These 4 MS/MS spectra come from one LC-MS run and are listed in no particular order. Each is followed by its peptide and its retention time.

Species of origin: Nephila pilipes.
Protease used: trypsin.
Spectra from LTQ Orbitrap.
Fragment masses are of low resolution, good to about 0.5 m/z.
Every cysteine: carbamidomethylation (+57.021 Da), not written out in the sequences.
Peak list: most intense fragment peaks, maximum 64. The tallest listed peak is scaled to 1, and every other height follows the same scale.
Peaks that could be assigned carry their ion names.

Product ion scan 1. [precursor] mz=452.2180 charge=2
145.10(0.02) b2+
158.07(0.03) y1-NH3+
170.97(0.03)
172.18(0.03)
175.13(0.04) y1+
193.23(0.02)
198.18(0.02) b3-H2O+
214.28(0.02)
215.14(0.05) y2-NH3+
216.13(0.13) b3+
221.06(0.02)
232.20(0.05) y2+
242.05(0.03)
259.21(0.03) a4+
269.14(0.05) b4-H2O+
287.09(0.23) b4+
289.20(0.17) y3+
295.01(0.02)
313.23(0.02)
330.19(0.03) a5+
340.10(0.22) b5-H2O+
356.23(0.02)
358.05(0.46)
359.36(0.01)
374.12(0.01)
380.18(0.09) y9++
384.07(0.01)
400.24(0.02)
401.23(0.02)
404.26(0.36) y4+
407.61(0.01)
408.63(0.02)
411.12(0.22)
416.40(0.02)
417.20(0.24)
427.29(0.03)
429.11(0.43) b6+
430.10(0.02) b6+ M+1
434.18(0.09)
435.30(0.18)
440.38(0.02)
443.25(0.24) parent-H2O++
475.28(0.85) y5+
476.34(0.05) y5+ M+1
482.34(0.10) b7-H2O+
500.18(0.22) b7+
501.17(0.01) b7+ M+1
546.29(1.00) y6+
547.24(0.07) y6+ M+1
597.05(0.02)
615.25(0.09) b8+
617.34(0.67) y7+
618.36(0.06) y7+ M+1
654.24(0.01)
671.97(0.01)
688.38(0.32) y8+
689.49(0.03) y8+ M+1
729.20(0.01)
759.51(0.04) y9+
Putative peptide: SGAAAAADGGR
Confidence: very high, 99%
tR = 20.4 min

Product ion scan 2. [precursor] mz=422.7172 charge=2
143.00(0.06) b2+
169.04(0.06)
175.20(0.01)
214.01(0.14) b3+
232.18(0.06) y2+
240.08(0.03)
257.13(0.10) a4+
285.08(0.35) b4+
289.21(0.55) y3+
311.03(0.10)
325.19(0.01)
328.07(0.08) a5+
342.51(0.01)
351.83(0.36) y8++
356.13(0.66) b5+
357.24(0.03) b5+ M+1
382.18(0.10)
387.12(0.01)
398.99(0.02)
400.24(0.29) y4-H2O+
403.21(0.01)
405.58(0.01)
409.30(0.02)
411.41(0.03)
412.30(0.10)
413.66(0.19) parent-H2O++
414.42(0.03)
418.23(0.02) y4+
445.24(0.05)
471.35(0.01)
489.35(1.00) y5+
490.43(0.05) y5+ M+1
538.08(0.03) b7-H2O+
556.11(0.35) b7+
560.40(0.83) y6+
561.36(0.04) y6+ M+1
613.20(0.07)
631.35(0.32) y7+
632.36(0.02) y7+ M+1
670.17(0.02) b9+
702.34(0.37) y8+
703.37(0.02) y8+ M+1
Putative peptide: AAAAAAEGGR
Confidence: very high, 99%
tR = 20.1 min

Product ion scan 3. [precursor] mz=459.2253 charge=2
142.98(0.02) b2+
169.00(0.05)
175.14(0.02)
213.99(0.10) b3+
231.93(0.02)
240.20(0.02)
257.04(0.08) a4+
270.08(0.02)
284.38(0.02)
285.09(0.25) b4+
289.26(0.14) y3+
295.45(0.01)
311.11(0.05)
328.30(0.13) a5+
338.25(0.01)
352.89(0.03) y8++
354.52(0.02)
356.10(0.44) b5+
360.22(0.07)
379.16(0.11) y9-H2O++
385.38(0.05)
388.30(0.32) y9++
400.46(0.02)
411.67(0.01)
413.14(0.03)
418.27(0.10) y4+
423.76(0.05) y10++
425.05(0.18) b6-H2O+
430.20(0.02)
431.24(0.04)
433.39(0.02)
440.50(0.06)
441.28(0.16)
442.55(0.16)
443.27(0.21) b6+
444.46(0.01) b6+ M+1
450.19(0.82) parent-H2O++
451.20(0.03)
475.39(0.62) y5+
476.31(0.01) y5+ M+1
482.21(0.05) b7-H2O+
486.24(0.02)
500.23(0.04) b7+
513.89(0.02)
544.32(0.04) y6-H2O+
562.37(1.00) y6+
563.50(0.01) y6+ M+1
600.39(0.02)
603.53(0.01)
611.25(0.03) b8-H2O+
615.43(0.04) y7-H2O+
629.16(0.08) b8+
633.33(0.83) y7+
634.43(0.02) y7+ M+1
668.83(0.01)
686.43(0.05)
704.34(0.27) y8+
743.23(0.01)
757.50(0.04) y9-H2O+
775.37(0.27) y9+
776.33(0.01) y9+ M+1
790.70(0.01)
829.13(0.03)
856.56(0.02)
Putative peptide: AAAAASGEGGR
Confidence: very high, 99%
tR = 18.4 min

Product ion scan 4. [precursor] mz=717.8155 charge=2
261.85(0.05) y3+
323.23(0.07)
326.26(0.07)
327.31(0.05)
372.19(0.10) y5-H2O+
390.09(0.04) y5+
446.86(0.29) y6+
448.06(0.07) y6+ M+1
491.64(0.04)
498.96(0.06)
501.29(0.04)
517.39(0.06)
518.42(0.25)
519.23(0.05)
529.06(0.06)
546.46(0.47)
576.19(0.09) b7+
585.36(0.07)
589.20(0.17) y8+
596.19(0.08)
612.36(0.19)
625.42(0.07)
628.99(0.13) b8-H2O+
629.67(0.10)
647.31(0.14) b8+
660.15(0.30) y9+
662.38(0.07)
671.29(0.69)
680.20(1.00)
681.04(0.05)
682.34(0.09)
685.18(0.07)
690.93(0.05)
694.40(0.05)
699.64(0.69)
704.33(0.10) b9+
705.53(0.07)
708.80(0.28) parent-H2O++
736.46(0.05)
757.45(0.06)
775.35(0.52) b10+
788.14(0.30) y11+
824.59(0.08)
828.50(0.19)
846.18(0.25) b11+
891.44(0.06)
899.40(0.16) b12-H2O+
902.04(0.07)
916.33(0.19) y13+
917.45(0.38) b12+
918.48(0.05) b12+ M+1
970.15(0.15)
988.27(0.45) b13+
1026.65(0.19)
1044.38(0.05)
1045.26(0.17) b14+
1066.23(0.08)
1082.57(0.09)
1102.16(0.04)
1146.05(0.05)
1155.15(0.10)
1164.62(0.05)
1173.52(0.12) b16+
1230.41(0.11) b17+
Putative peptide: GYGPGSGAGAAAAGGAGEG
Confidence: very high, 99%
tR = 36.4 min